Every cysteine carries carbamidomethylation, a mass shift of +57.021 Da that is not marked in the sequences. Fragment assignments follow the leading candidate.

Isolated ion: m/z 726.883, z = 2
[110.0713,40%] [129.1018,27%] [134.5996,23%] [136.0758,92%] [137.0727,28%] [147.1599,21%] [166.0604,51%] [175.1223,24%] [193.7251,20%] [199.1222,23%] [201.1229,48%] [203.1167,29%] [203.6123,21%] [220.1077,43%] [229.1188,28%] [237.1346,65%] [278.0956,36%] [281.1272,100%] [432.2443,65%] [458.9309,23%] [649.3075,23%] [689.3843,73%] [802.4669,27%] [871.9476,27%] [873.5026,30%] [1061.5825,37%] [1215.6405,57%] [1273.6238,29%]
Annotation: 432.2443 -> y4, 689.3843 -> y7, 802.4669 -> y8, 873.5026 -> y9, 1061.5825 -> y11, 229.1188 -> b2, 129.1018 -> y1-H2O, 201.1229 -> a2, 136.0758 -> Y immonium
Candidate: EVYSTALGSLPTSK
Posterior probability: 0.90
Mods: none
Chemical formula: C64H105N15O23
Theoretical neutral mass: 1451.7508 Da
Intensity explained: 38%
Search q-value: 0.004
Organism: Physcomitrium patens
Observed mass: 1451.751 Da
Order not shown by the fragments: E1-V2, S4-T5, G8-L10, P11-K14

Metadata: Taxon: Physcomitrium patens. Conditions of this sample: material: protonema; treatment: low light; mixed genotypes: wild type background (plastid roGFP2 sensor line) and gr1 knockout. Cleaved with trypsin. Instrument = Q Exactive; fragmentation = HCD.